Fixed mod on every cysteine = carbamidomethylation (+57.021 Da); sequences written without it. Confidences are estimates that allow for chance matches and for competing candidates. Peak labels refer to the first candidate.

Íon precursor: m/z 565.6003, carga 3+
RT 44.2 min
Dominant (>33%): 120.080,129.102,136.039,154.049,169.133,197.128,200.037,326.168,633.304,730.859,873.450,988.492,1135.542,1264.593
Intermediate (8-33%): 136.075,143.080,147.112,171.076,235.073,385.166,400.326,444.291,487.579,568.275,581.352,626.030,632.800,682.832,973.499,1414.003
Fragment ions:
y4 444.29
y5 +H 581.35
y7 +YE 873.45
y8 +D 988.49
y9 +F 1135.54
y9^2 568.28
y10 +E 1264.59
y10^2 632.80
y12^2 +PV 730.86
y12^3 487.58
b2 +SM[+15.9949] 235.07
b2-CH4SO 171.08
internal-PVE 326.17
imm. F 120.08
imm. Y 136.08
Peptide matches:
- SM[+15.9949]PVEFDYEHGLVR	99%
PTMs: oxidation on M2; Formula: C75H111N19O24S; Calculated monoisotopic mass: 1693.7770 Da; Backbone bonds with an ion: 7 of 13; Source protein: Vitellogenin-6 (vit-6, P18948); Neutral mass: 1693.779 Da

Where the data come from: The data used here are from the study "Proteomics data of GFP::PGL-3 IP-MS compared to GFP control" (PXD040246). Sample source (organism): Caenorhabditis elegans. Proteolytic enzyme: trypsin. Mass spectrometer Orbitrap Exploris 480, fragmentation HCD.